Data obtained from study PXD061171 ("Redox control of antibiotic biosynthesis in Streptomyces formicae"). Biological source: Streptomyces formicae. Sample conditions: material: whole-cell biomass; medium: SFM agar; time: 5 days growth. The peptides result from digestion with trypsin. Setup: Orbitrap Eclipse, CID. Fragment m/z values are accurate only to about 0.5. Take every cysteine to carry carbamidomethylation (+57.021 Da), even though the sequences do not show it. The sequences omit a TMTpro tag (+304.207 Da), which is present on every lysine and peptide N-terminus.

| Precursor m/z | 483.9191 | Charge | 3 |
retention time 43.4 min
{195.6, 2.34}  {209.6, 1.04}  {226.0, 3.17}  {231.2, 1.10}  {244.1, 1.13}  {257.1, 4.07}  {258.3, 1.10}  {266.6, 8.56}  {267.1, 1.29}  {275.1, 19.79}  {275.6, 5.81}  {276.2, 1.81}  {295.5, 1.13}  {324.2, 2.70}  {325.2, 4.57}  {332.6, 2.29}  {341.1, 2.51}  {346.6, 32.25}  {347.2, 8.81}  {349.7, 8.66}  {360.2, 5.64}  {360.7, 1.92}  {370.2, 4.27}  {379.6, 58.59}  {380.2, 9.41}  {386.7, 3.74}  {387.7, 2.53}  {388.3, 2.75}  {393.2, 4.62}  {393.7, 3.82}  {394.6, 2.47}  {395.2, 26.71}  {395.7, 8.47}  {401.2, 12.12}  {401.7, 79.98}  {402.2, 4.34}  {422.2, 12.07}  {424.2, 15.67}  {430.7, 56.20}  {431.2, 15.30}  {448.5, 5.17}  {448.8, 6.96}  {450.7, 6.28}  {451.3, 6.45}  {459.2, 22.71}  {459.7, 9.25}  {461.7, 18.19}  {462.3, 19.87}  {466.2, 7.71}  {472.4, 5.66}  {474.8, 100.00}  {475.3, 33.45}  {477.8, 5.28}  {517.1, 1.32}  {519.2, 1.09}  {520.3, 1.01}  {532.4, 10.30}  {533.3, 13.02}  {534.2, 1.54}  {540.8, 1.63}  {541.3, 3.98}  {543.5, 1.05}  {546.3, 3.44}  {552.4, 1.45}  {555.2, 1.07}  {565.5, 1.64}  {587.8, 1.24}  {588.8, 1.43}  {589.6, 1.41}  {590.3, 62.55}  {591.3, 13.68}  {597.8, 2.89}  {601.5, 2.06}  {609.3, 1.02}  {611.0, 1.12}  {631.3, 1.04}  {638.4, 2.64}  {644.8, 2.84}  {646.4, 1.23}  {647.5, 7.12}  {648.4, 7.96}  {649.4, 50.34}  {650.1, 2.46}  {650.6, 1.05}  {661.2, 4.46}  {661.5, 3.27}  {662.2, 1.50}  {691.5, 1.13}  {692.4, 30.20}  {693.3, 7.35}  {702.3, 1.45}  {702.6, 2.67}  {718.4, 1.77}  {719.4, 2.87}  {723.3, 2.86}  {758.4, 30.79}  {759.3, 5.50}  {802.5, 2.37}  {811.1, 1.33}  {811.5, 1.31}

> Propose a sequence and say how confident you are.
1) INCPAGADATR - confident, 99%

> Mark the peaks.
347.2 y3, 379.6 y8++, 395.2 b4++, 430.7 b5++, 459.2 b6++, 462.3 y4, 532.4 b2, 533.3 y5, 534.2 y5 isotope, 590.3 y6, 591.3 y6 isotope, 638.4 b10++, 692.4 b3, 693.3 b3 isotope, 758.4 y8, 759.3 y8 isotope

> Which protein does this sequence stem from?
Hydride transferase 1 (KY5_0706, A0A291Q2M9), residues 245 to 255.

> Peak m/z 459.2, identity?
Ion b6++ is the peak at m/z 459.2: the first 6 residues (INCPAG), charge 2+.

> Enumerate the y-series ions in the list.
y3, y4, y5, y6 and y8.

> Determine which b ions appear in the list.
b2, b3, b4, b5, b6 and b10.